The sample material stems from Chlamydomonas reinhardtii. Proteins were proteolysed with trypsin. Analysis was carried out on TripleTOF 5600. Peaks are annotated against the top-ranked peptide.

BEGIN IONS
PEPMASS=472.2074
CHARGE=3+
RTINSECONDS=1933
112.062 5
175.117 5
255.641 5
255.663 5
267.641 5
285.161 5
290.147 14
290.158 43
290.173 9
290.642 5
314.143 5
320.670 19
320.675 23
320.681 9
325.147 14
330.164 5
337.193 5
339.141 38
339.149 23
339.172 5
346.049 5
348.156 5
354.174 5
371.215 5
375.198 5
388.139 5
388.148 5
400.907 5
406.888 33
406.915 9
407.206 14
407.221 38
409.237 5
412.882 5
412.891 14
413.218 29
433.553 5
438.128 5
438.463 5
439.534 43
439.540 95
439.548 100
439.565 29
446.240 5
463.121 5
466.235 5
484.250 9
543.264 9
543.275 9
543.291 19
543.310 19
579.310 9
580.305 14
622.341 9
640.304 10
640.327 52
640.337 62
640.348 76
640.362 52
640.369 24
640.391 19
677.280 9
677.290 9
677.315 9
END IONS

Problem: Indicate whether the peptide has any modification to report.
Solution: Yes, the peptide has phosphorylation on S4 and phosphorylation on S6.

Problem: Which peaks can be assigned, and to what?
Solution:
y1 +R 175.117
y3 +AE 375.198
y4 +A 446.240
y5 +P 543.291
y6 +P 640.337
y6++ 320.675
b3 +RGA 285.161
b6++ +S[Phospho]RS[Phospho] 388.139
y6-H2O 622.341
b6-H3PO4 677.290
b6-H3PO4++ 339.149
parent-H3PO4+++ 439.548

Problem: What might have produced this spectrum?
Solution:
#1 RGAS[Phospho]RS[Phospho]PPAAER, 98%